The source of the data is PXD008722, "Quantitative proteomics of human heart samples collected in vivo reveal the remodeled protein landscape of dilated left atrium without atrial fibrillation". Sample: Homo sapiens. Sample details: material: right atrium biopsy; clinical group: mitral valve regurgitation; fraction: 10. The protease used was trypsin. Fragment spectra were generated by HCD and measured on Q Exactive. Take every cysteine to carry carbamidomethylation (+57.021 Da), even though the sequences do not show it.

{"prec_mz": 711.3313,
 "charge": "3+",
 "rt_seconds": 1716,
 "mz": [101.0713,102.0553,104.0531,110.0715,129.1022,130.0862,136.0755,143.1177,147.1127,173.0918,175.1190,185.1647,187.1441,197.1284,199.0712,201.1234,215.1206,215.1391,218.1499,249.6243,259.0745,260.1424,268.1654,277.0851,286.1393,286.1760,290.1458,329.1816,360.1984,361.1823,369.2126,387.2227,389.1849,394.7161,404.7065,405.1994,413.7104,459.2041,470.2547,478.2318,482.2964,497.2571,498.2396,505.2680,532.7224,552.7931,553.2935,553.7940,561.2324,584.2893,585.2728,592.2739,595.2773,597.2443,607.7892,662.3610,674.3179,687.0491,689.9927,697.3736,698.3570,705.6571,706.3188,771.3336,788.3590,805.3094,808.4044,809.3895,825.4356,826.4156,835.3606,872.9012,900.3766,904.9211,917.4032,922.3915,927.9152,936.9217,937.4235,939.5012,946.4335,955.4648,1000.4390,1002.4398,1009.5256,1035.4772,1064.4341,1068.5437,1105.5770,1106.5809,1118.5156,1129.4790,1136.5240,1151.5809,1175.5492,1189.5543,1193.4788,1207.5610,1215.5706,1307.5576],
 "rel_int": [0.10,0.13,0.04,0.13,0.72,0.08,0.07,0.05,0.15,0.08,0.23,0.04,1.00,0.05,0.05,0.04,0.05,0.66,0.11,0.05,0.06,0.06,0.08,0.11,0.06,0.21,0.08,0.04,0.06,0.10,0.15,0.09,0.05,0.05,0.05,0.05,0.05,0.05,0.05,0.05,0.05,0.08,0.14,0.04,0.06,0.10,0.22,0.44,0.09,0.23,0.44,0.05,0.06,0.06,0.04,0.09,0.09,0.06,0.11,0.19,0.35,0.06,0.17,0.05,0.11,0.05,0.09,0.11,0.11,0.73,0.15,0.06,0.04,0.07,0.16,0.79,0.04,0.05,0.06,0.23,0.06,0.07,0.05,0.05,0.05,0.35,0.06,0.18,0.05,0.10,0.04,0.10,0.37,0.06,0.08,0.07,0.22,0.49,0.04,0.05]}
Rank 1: KMEGDLNEM(ox)EIQLSHAN(deam)R (0.98)
Modified residues: oxidation on M9 and deamidation on N17
Chemical formula: C86H142N26O33S2
Monoisotopic mass: 2130.9674 Da
Cleavages seen: 16 of 17
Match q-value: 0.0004
Measured neutral mass: 2130.972 Da
Fragment assignments: 101.0713 Q immonium | 102.0553 E immonium | 104.0531 M immonium | 110.0715 H immonium | 175.1190 y1 | 249.6243 y4++ | 260.1424 b2 | 286.1393 internal GDL | 290.1458 y2 | 329.1816 internal QLS | 361.1823 y3 | 389.1849 b3 | 404.7065 y7-H2O++ | 405.1994 y7-NH3++ | 413.7104 y7++ | 459.2041 b8++ | 470.2547 y8++ | 498.2396 y4 | 532.7224 b9++ | 561.2324 b5 | 585.2728 y5 | 597.2443 b10++ | 674.3179 b6 | 689.9927 p-CH4SO+++ | 698.3570 y6 | 705.6571 p-NH3+++ | 771.3336 b7-NH3 | 788.3590 b7 | 808.4044 y7-H2O | 809.3895 y7-NH3 | 826.4156 y7 | 900.3766 b8-NH3 | 904.9211 y16-CH4SO++ | 917.4032 b8 | 927.9152 y16-H2O++ | 936.9217 y16++ | 937.4235 y16++ 13C | 939.5012 y8 | 1000.4390 b9-CH4SO | 1002.4398 y17++ | 1064.4341 b9 | 1068.5437 y9 | 1129.4790 b10-CH4SO | 1151.5809 y10-CH4SO | 1193.4788 b10 | 1215.5706 y10